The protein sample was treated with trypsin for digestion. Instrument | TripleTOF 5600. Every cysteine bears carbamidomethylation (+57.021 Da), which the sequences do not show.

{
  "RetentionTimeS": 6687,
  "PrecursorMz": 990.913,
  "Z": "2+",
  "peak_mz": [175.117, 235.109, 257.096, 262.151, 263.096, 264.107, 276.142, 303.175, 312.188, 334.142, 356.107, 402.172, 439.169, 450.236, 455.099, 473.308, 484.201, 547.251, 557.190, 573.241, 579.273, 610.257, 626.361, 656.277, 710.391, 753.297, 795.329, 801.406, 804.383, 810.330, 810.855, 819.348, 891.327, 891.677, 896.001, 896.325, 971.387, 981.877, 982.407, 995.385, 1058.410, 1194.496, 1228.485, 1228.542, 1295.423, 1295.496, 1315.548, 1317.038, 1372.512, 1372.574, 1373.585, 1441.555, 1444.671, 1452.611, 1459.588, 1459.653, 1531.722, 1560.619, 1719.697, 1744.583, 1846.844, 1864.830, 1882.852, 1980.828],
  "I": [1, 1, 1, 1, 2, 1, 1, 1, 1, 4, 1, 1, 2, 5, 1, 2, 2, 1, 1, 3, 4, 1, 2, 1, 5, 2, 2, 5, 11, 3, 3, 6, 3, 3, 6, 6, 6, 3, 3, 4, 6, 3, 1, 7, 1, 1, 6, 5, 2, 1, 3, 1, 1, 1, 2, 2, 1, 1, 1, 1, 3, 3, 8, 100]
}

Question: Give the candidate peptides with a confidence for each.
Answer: {"DFASTSGSGLSS(+79.97)PQESTSR": "very likely"}

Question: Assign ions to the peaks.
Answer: 175.117 y1; 262.151 y2; 450.236 y4; 579.273 y5; 804.383 y7; 971.387 y8; 1058.410 y9; 1228.542 y11; 1315.548 y12; 1372.574 y13; 1459.588 y14; 334.142 b3; 753.297 b8; 810.330 b9; 1719.697 b17; 235.109 a2; 982.407 prec-NH3++; 1980.828 prec

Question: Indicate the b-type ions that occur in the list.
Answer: b3, b8, b9 and b17.